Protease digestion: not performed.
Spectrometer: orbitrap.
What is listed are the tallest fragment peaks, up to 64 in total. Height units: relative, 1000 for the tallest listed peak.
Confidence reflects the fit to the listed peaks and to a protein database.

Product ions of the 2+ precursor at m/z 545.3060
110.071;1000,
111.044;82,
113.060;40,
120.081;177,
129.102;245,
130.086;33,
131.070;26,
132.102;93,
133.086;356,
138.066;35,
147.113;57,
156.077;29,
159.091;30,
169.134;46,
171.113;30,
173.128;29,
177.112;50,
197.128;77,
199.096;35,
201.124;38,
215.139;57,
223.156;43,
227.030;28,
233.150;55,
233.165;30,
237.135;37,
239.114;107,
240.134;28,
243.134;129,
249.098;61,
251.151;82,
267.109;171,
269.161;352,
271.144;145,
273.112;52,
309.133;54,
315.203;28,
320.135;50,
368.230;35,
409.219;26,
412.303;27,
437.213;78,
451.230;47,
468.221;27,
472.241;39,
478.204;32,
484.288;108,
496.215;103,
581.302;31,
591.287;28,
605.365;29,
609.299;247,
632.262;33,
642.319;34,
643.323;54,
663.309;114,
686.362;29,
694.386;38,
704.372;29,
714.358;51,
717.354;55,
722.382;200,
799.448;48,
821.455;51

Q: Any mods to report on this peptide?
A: No modifications to list.

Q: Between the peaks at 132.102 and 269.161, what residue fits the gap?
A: The residue matching the gap of 137.059 is histidine (H), residue mass 137.059.

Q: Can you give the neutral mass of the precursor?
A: 1088.597 Da, where the mass equals 2 times (m/z − 1.00728).

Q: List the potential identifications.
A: HEASAILVHL
ID confidence: 99%
Competing matches: none

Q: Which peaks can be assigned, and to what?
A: 110.071 imm. H, 132.102 y1, 237.135 internal VH, 239.114 a2, 249.098 b2-H2O, 251.151 y2-H2O, 267.109 b2, 269.161 y2, 320.135 b3-H2O, 368.230 y3, 468.221 a5, 478.204 b5-H2O, 496.215 b5, 581.302 a6, 591.287 b6-H2O, 609.299 b6, 694.386 a7, 704.372 b7-H2O, 722.382 b7, 821.455 b8

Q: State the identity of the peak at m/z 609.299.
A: For m/z 609.299, the assignment is b6: the first 6 residues (HEASAI), charge 1+.

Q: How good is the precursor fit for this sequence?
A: The calculated m/z comes out at 545.3062, for an error of -0.4 ppm.

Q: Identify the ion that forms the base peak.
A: For m/z 110.071, the assignment is imm. H: the immonium ion of histidine.